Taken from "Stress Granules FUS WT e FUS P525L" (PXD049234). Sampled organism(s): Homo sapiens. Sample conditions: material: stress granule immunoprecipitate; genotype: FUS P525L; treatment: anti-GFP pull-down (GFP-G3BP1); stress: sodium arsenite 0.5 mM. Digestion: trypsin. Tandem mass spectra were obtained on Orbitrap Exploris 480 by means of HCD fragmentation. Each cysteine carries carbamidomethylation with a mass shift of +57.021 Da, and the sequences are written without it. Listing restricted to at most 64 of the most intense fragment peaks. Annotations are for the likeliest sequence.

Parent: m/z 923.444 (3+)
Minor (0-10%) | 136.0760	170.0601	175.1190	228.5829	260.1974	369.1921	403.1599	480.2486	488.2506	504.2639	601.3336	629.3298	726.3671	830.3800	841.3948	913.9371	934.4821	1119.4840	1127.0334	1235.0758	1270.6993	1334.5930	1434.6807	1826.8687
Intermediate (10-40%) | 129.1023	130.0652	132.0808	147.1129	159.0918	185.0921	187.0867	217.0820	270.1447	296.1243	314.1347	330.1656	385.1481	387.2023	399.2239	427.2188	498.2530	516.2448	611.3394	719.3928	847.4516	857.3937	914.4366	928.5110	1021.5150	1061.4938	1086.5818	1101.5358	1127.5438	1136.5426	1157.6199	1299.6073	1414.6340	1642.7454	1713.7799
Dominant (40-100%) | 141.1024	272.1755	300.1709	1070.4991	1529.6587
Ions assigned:
  129.1023 y1-H2O
  136.0760 imm Y
  147.1129 y1
  159.0918 imm W
  185.0921 internal-PS
  217.0820 internal-SE
  260.1974 y2
  272.1755 a2
  296.1243 internal-PSE-H2O
  300.1709 b2
  314.1347 internal-PSE
  330.1656 internal-SEI
  369.1921 b3-H2O
  385.1481 internal-WSE-H2O
  387.2023 b3
  403.1599 internal-WSE
  427.2188 internal-SEIP
  488.2506 a4
  498.2530 internal-PSEIA
  504.2639 y4
  516.2448 b4
  601.3336 a5
  611.3394 internal-PSEIAI
  629.3298 b5
  719.3928 y6
  847.4516 y8
  857.3937 y16++
  913.9371 y17++
  914.4366 y17++ M+1
  934.4821 y9
  1021.5150 y10
  1061.4938 y20-H2O++
  1070.4991 y20++
  1127.0334 y21++
  1127.5438 y21++ M+1
  1136.5426 y11
  1235.0758 y23++
  1299.6073 y12
  1414.6340 y13
  1529.6587 y14
  1642.7454 y15
  1713.7799 y16
  1826.8687 y17
Possible identities:
1) LWSEIPSEIAIDDYDSSGASKDEIK - 99%
PTMs: none
Calculated monoisotopic mass: 2767.3076 Da
Intensity explained: 75%
Protein: Inositol 1,4,5-trisphosphate-gated calcium channel ITPR1 (ITPR1, Q14643)
Residues: 807-831
Precursor neutral mass: 2767.310 Da
Order not shown by the fragments: L1-W2, P6-E8, G18-A19, S20-K21, D22-E23